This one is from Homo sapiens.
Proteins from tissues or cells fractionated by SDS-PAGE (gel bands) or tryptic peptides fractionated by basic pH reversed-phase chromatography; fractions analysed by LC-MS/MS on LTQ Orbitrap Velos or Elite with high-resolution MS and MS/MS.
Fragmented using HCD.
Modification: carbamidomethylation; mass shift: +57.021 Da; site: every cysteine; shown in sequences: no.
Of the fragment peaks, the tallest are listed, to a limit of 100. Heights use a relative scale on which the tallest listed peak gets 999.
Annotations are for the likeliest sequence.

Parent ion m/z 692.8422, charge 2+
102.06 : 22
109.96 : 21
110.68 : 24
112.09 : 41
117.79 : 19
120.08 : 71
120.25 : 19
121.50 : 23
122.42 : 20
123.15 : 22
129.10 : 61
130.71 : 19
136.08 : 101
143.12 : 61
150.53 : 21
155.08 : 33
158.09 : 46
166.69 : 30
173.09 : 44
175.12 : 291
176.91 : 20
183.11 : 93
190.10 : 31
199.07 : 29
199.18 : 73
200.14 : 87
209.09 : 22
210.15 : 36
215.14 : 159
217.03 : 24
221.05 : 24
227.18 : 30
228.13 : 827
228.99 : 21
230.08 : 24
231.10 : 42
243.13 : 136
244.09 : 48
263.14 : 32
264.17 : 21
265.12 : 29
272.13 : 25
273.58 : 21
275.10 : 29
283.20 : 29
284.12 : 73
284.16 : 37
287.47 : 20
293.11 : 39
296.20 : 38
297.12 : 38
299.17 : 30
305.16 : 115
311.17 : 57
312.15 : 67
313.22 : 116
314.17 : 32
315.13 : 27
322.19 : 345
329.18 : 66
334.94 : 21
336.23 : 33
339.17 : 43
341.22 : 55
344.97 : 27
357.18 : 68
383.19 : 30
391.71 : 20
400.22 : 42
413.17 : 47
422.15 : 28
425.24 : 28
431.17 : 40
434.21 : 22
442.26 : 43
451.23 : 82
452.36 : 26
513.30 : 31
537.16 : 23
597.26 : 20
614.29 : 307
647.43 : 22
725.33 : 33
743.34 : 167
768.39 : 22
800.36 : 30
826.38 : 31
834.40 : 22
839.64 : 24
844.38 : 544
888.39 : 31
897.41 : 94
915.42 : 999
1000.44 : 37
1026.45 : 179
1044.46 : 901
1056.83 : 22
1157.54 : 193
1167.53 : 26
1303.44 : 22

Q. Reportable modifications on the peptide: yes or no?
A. No reportable modification.

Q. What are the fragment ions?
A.
175.12 y1 +R
322.19 y2 +F
451.23 y3 +E
614.29 y4 +Y
743.34 y5 +E
844.38 y6 +T
915.42 y7 +A
1044.46 y8 +E
1157.54 y9 +L
228.13 b3 +GGL
341.22 b4 +L
158.09 y1-NH3
305.16 y2-NH3
434.21 y3-NH3
597.26 y4-NH3
725.33 y5-H2O
826.38 y6-H2O
897.41 y7-H2O
1026.45 y8-H2O
200.14 a3
313.22 a4
155.08 internal AT-H2O
173.09 internal AT
199.18 internal LL-CO
215.14 internal LE-CO
227.18 internal LL
231.10 internal TE
243.13 internal LE
265.12 internal EY-CO
275.10 internal EY-H2O
293.11 internal EY
314.17 internal LEA
422.15 internal EYE
431.17 internal EATE
102.06 E immonium
112.09 R-NH3 immonium
120.08 F immonium
136.08 Y immonium

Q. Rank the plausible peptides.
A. GGLLEATEYEFR
Probability: 99%

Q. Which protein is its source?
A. Titin (TTN, Q8WZ42), residues 31420 to 31431.

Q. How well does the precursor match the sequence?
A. Theoretical m/z 692.8408; mass error +2.0 ppm.

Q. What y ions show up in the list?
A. y1, y2, y3, y4, y5, y6, y7, y8 and y9.